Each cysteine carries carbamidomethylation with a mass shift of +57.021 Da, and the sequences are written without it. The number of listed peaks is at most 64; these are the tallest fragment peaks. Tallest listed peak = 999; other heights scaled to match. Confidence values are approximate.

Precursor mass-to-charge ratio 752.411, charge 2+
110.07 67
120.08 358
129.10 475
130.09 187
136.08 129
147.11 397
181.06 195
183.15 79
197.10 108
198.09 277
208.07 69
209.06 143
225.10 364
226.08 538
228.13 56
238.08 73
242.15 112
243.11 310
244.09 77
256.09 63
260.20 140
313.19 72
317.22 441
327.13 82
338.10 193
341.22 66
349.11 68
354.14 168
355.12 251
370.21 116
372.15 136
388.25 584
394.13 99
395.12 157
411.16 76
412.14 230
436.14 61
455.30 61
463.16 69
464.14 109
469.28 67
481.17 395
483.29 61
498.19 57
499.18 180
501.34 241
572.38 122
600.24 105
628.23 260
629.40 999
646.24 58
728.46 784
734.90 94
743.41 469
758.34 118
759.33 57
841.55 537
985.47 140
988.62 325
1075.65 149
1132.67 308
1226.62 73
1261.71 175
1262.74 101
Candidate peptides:
* QNEGSFLVGAIAGLK (99%)
Modified residues: none | Calculated mass: 1502.8093 Da | Protein's organism: Coprothermobacter proteolyticus | Measured neutral mass: 1502.807 Da | Residues whose order the peaks leave open: Q1-N2
Fragment assignments: 120.08 immonium F, 129.10 y1-H2O, 130.09 y1-NH3, 147.11 y1, 225.10 b2-H2O, 226.08 b2-NH3, 228.13 VGA internal, 242.15 GAI internal, 243.11 b2, 244.09 NE internal, 260.20 y2, 313.19 GAIA internal, 317.22 y3, 341.22 LVGA internal, 354.14 b3-H2O, 355.12 b3-NH3, 372.15 b3, 388.25 y4, 411.16 b4-H2O, 412.14 b4-NH3, 498.19 b5-H2O, 499.18 b5-NH3, 501.34 y5, 572.38 y6, 629.40 y7, 646.24 b6-NH3, 728.46 y8, 743.41 p-H2O^2, 758.34 b7-H2O, 759.33 b7-NH3, 841.55 y9, 985.47 b10-H2O, 988.62 y10, 1075.65 y11, 1132.67 y12, 1226.62 b13-H2O, 1261.71 y13

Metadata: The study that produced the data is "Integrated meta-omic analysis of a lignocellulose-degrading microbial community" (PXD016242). The protease used was trypsin. Which instrument and fragmentation? Q Exactive and HCD.